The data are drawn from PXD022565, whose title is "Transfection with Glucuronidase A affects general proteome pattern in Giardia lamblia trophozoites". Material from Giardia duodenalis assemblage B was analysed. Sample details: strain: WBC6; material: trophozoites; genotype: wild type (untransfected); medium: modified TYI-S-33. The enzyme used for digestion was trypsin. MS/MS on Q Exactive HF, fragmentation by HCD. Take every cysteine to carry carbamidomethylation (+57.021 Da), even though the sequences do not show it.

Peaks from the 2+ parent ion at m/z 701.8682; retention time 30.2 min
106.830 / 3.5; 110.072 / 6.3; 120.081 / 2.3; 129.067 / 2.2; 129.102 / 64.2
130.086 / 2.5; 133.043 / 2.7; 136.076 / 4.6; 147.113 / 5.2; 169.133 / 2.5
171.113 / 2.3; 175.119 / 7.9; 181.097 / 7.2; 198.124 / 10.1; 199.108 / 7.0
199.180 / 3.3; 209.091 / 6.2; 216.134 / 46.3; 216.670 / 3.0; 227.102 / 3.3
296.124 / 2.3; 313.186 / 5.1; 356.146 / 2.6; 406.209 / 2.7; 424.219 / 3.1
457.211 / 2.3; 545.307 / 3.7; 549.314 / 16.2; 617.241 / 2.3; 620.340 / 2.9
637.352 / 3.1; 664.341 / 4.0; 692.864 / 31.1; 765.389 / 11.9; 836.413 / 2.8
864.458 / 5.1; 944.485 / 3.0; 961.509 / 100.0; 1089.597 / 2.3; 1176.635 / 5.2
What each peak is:
175.119	y1 +R
549.314	y4 +FLN
664.341	y5 +D
765.389	y6 +T
864.458	y7 +V
961.509	y8 +P
1089.597	y9 +K
545.307	y9++
1176.635	y10 +S
637.352	y11++ +P
227.102	b2 +EP
944.485	y8-NH3
209.091	b2-H2O
296.124	b3-H2O
424.219	b4-H2O
620.340	b6-H2O
836.413	b8-H2O
199.108	a2
692.864	p-H2O++
198.124	internal SK-H2O
216.134	internal SK
313.186	internal PSK
120.081	imm(F)
Assignment: EPSKPVTDFLNR, very high
Modified residues: none
Chemical formula: C62H99N17O20
Intensity explained: 71%
Cleavages seen: 9 of 11
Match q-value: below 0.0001
Protein match: Pyruvate dehydrogenase (Ferredoxin/flavodoxin-dependent) (QR46_1014, A0A132NY12)
Protein positions: 1145-1156
Observed mass: 1401.722 Da
Residues whose order the peaks leave open: F9-N11